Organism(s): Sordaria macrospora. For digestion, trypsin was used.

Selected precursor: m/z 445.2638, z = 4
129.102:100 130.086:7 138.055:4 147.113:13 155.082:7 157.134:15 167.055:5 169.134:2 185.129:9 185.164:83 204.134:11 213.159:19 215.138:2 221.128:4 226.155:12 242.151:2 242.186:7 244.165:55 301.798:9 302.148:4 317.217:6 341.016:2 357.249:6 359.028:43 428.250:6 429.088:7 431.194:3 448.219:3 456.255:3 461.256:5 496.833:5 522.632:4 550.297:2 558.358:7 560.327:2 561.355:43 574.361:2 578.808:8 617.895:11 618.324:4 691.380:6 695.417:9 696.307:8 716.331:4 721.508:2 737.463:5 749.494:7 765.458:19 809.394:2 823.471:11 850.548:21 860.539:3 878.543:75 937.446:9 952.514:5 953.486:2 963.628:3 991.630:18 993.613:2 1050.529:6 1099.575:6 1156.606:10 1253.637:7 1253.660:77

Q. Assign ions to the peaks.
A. 147.113 = y1, 204.134 = y2, 317.217 = y3, 558.358 = y5, 695.417 = y6, 823.471 = y8, 952.514 = y9, 550.297 = y10^2+, 1156.606 = y11, 578.808 = y11^2+, 1253.660 = y12, 691.380 = y13^2+, 461.256 = y13^3+, 522.632 = y15^3+, 560.327 = y16^3+, 213.159 = b2, 129.102 = y1-H2O, 130.086 = y1-NH3, 428.250 = y4-NH3, 618.324 = y12-H2O^2+, 185.164 = a2, 302.148 = int PGF, 431.194 = int PGFE

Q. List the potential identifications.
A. VLALKPGFEGAHIQLGK (confidence 99%)

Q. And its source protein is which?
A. Tetratricopeptide repeat and J domain-containing co-chaperone DNJ1 (SMACR_08314, A0A8S8ZQ28), residues 90 to 106.

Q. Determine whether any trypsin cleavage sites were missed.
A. None.

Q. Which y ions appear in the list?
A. y1, y2, y3, y5, y6, y8, y9, y10, y11, y12, y13, y15 and y16.